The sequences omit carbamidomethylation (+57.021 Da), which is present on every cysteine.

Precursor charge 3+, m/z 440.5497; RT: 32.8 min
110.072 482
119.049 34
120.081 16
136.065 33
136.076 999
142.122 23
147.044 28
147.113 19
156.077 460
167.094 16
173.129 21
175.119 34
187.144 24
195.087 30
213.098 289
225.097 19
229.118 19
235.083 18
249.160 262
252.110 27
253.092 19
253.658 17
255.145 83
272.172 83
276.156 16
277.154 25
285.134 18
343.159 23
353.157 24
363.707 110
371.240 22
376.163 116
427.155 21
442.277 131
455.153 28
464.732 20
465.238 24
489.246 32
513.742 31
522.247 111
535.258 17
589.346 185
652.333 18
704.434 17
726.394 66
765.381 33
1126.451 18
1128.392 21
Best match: YIDSDHFAVPR 0.99
Molecular formula: C60H86N16O18
Precursor mass error: -2.5 ppm
Share of listed intensity explained: 66%
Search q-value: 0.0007
Measured neutral mass: 1318.627 Da
Fragment ions: 175.12 is y1 | 272.17 is y2 | 371.24 is y3 | 442.28 is y4 | 589.35 is y5 | 726.39 is y6 | 363.71 is y6(2+) | 464.73 is y8(2+) | 522.25 is y9(2+) | 277.15 is b2 | 255.15 is y2-17 | 513.74 is y9-17(2+) | 249.16 is a2 | 225.10 is internal-DH-28 | 229.12 is internal-ID | 253.09 is internal-DH | 285.13 is internal-HF | 455.15 is internal-DSDH | 110.07 is imm(H) | 120.08 is imm(F) | 136.08 is imm(Y)

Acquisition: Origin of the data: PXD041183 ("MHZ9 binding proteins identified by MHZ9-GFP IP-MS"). The sample was taken from Oryza sativa. Conditions of this sample: material: etiolated seedlings; treatment: ethylene; dose: 10 μL/L; time: 8 h ethylene, 2-day-old seedlings; extract: GFP-Trap immunoprecipitation. The digest was prepared with trypsin. Spectra from Q Exactive.